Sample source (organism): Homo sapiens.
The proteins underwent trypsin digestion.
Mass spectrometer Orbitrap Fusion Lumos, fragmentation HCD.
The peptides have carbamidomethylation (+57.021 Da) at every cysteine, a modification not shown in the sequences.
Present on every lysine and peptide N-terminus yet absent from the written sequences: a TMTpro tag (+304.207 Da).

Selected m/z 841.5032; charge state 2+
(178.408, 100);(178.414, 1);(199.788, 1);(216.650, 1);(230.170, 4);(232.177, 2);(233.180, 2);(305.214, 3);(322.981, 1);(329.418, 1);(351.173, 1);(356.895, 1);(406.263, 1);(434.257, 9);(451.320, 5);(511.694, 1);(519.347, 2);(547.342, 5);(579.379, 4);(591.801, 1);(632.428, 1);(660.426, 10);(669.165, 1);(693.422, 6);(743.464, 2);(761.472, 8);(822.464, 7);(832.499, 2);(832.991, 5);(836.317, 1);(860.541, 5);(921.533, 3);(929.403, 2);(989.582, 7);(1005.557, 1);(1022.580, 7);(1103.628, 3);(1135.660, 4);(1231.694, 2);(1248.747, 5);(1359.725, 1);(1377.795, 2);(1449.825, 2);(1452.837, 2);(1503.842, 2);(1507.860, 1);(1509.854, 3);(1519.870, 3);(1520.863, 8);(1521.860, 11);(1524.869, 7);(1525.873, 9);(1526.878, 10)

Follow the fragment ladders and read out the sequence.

A precursor at m/z 841.5032 with charge 2+ means a neutral mass of 1680.992 Da.

y series, C-terminal residue first, counted from water plus a proton (19.018):
y1 451.320: +432.302 = K(+304.21)
y2 579.379: +128.059 = Q
y3 693.422: +114.043 = N
y4 822.464: +129.042 = E
y5 921.533: +99.069 = V
y6 1022.580: +101.047 = T
y7 1135.660: +113.080 = L/I
y8 1248.747: +113.087 = L/I
From the last y ion to the whole peptide (MH+): 433.25 = E with the terminal +304.21

b series (read from the N-terminus; start 1.007, a proton):
b1 434.257: +433.250 = E with the terminal +304.21
b2 547.342: +113.085 = L/I
b3 660.426: +113.084 = L/I
b4 761.472: +101.046 = T
b5 860.541: +99.069 = V
b6 989.582: +129.041 = E
b7 1103.628: +114.046 = N
b8 1231.694: +128.066 = Q
The gap from the last b ion to the whole peptide (MH+, less water) is 432.29, which corresponds to K(+304.21)

The peptide ELLTVENQK is the match, with a theoretical mass of 1680.991 Da. Caveat: nothing in these steps tells L from I.

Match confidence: 0.99
Peak annotations:
451.32 → y1
579.38 → y2
693.42 → y3
822.46 → y4
921.53 → y5
1022.58 → y6
1135.66 → y7
1248.75 → y8
434.26 → b1
547.34 → b2
660.43 → b3
761.47 → b4
860.54 → b5
989.58 → b6
1103.63 → b7
1231.69 → b8
1005.56 → y6-NH3
743.46 → b4-H2O
406.26 → a1
519.35 → a2
632.43 → a3
832.50 → prec-H2O(2+)
832.99 → prec-NH3(2+)
305.21 → tag ion